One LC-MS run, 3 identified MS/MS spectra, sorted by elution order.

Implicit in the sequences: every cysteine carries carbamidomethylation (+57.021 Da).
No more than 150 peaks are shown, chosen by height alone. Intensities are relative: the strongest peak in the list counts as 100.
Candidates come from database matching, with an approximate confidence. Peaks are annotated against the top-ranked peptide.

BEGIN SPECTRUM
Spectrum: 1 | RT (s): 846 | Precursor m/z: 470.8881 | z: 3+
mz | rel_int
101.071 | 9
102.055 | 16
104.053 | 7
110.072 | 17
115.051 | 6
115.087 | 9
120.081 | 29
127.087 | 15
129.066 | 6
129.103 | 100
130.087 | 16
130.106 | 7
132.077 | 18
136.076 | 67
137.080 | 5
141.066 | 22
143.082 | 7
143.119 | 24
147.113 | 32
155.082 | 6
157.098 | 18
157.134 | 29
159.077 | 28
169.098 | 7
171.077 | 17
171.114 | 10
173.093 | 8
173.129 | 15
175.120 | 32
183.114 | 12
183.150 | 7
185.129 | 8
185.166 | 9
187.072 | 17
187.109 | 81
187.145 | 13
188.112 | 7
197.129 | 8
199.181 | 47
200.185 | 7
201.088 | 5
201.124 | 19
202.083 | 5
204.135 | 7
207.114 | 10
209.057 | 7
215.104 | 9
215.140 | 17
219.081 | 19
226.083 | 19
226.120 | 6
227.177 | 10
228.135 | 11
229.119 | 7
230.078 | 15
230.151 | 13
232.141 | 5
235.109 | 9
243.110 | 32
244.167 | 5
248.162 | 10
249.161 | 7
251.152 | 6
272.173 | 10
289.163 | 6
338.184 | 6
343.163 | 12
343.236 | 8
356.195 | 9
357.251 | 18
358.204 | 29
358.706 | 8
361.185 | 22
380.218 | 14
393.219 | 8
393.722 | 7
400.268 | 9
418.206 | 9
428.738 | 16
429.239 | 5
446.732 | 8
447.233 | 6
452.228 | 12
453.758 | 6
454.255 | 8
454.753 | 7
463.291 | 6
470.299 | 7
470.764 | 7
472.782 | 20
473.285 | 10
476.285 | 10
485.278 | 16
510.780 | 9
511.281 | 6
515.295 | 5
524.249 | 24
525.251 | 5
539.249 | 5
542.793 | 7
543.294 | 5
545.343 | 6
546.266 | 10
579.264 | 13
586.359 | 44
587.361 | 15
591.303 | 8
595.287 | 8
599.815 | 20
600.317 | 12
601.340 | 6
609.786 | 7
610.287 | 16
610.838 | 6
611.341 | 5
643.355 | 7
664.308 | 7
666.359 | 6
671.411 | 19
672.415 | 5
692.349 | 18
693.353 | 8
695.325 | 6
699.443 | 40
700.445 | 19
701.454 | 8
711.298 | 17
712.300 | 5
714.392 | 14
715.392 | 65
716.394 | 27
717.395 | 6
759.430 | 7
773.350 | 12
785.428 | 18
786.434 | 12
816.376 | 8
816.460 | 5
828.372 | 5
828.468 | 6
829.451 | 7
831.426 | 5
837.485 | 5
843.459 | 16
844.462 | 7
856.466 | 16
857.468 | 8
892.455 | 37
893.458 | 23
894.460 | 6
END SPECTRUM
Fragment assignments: 175.12 [y1] | 361.19 [y3] | 524.25 [y4] | 595.29 [y5] | 485.28 [b5] | 816.38 [b8] | 183.11 [b2-NH3] | 136.08 [Imm-Y] | 137.08 [Imm-Y isotope] | 525.25 [y4 isotope]
Putative peptide: KADGLTDDAYADR [0.90]
Precursor error: +0.1 ppm
Bond coverage: 5 of 12
Measured neutral mass: 1409.642 Da

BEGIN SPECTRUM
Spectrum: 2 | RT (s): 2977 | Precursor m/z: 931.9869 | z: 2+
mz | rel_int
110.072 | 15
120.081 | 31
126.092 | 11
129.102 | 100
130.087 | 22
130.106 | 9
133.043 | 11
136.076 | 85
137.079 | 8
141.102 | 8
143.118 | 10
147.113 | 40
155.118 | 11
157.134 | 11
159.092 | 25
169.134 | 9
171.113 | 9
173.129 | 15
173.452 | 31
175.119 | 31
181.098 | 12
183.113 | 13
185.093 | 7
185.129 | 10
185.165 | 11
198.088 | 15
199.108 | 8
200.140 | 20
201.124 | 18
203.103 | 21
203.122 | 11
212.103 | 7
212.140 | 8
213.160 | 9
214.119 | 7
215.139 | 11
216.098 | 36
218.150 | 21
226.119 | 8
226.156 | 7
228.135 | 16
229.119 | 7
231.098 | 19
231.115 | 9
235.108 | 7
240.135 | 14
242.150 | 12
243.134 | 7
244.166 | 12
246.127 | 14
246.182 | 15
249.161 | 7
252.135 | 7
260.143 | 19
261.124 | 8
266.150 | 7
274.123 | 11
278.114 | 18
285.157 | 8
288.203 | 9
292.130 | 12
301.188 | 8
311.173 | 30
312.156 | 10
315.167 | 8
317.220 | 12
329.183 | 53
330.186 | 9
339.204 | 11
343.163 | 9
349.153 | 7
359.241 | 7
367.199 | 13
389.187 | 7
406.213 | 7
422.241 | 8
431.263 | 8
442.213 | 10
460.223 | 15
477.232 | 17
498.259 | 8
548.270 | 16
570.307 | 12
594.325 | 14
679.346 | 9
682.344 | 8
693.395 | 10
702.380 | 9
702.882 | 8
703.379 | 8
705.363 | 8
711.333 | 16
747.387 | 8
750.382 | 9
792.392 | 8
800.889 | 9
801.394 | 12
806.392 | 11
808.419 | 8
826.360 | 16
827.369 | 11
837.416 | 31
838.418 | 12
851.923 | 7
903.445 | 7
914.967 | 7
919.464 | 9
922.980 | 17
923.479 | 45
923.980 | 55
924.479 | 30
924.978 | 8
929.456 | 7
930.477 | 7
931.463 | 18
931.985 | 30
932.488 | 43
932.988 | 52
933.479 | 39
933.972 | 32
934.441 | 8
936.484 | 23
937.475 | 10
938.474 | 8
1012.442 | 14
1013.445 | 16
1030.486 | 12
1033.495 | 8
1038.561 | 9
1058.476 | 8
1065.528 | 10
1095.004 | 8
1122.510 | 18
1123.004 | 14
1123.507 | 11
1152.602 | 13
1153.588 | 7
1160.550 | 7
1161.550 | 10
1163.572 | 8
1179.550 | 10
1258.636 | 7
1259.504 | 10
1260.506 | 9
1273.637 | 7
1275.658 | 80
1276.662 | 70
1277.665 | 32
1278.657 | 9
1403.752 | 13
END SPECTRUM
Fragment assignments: 147.11 [y1] | 246.18 [y2] | 317.22 [y3] | 431.26 [y4] | 594.33 [y5] | 693.40 [y6] | 808.42 [y7] | 1065.53 [y9] | 1275.66 [y11] | 1403.75 [y12] | 702.38 [y12++] | 216.10 [b2] | 329.18 [b3] | 460.22 [b4] | 129.10 [y1-H2O] | 130.09 [y1-NH3] | 1258.64 [y11-NH3] | 198.09 [b2-H2O] | 311.17 [b3-H2O] | 312.16 [b3-NH3] | 442.21 [b4-H2O] | 570.31 [b5-H2O] | 800.89 [b14-NH3++] | 301.19 [a3] | 922.98 [p-H2O++] | 923.48 [p-NH3++] | 931.99 [p++] | 285.16 [internal NAV] | 339.20 [internal PIQ] | 349.15 [internal YNA] | 682.34 [internal PIQEDV] | 136.08 [Imm-Y] | 130.11 [y1-H2O isotope] | 137.08 [Imm-Y isotope] | 330.19 [b3 isotope] | 702.88 [y12++ isotope] | 703.38 [y12++ 2nd isotope] | 801.39 [b14-NH3++ isotope] | 923.98 [p-NH3++ isotope] | 924.48 [p-NH3++ 2nd isotope] | 924.98 [p-NH3++ 3rd isotope] | 932.49 [p++ isotope] | 932.99 [p++ 2nd isotope] | 1276.66 [y11 isotope] | 1277.67 [y11 2nd isotope]
Putative peptide: QSLMKPIQEDVYNAVK [0.99]
Precursor error: -0.8 ppm
Bond coverage: 12 of 15
Measured neutral mass: 1861.959 Da

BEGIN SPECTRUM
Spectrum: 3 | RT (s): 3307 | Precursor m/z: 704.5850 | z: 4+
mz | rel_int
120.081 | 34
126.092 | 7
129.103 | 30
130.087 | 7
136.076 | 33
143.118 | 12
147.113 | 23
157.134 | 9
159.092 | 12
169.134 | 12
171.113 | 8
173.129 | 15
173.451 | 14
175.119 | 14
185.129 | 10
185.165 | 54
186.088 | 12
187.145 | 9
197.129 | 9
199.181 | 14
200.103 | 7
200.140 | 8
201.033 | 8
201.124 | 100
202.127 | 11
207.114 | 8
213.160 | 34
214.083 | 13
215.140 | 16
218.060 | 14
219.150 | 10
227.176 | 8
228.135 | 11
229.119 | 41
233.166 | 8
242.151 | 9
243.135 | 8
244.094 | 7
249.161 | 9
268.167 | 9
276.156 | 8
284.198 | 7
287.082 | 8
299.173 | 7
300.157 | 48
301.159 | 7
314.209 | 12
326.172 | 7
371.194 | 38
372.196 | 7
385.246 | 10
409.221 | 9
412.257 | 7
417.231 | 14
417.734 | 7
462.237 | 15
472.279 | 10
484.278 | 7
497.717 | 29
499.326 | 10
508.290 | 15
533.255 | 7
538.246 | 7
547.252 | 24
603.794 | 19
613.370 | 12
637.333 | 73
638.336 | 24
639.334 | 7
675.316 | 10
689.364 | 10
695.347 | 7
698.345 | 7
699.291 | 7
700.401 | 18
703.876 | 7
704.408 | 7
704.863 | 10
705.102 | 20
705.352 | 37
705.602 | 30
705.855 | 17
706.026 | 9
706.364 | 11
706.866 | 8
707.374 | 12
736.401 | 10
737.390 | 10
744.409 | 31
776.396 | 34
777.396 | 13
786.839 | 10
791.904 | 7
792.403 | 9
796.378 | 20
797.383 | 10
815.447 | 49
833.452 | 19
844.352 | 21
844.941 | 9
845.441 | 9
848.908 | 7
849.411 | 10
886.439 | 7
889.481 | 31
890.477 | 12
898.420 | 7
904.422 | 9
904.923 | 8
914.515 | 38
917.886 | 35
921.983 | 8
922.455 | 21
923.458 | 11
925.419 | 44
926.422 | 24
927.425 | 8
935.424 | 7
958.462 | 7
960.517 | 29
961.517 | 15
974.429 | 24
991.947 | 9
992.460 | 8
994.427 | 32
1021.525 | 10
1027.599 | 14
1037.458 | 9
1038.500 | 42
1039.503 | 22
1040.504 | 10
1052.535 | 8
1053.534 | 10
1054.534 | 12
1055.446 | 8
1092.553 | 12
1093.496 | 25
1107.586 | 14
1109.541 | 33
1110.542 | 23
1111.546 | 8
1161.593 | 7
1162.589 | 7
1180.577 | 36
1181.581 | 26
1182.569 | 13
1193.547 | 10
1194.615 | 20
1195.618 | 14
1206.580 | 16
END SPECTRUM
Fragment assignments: 175.12 [y1] | 409.22 [y3] | 508.29 [y4] | 637.33 [y5] | 736.40 [y6] | 833.45 [y7] | 417.23 [y7++] | 213.16 [b2] | 284.20 [b3] | 412.26 [b5] | 991.95 [b19++] | 815.45 [y7-H2O] | 1193.55 [y21-H2O++] | 185.17 [a2] | 136.08 [Imm-Y] | 417.73 [y7++ isotope] | 638.34 [y5 isotope] | 639.33 [y5 2nd isotope]
Putative peptide: LVAGAVEMENTAAHESEENPVEVYAR [0.90]
Precursor error: -0.8 ppm
Bond coverage: 9 of 25
Measured neutral mass: 2814.311 Da
Likely interfering peptide: SLLAVSEAYPDLK/2 at m/z 703.38, with 147.11 [y1] | 201.12 [b2] | 314.21 [b3] | 385.25 [b4] | 472.28 [y4] | 922.46 [y8] | 1021.53 [y9] | 1092.55 [y10]

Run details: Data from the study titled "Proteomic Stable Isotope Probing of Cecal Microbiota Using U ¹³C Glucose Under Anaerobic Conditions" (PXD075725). Sample details: organism: mouse cecal microbiota; treatment: 100% U-13C glucose labelling; medium: deoxygenated M9 medium with 0.3 g/L sodium thioglycolate; setting: anaerobic incubation. Protease: trypsin. Instrument and fragmentation method: Orbitrap Fusion Lumos, HCD.